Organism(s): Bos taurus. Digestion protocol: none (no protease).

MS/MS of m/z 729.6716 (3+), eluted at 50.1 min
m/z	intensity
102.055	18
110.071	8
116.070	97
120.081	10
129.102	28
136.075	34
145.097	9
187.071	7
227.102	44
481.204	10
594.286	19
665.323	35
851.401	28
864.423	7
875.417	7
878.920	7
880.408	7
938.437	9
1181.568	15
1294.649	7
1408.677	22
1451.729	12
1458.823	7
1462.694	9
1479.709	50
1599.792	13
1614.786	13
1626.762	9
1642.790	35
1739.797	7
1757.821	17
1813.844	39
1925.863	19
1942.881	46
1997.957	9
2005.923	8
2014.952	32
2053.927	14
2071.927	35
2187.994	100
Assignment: VEDHLAWSKDINAYNGEEP (99%)
Monoisotopic mass: 2185.9916 Da; Share of listed intensity explained: 71%; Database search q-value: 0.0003; Source protein: Peroxiredoxin-6 (PRDX6, O77834); Protein positions: 76-94; Taxon: Bos taurus; Stretches of unproven order: V1-H4, K9-D10
Annotated peaks: 102.055 [Imm-E], 110.071 [Imm-H], 116.070 [y1], 136.075 [Imm-Y], 187.071 [GE internal], 227.102 [y2-18], 481.204 [b4], 594.286 [b5], 665.323 [b6], 851.401 [b7], 878.920 [b15^2], 938.437 [b8], 1181.568 [b10], 1294.649 [b11], 1408.677 [b12], 1451.729 [a13], 1462.694 [b13-17], 1479.709 [b13], 1614.786 [a14], 1642.790 [b14], 1739.797 [b15-17], 1813.844 [b16], 1925.863 [b17-17], 1942.881 [b17], 2053.927 [b18-18], 2071.927 [b18]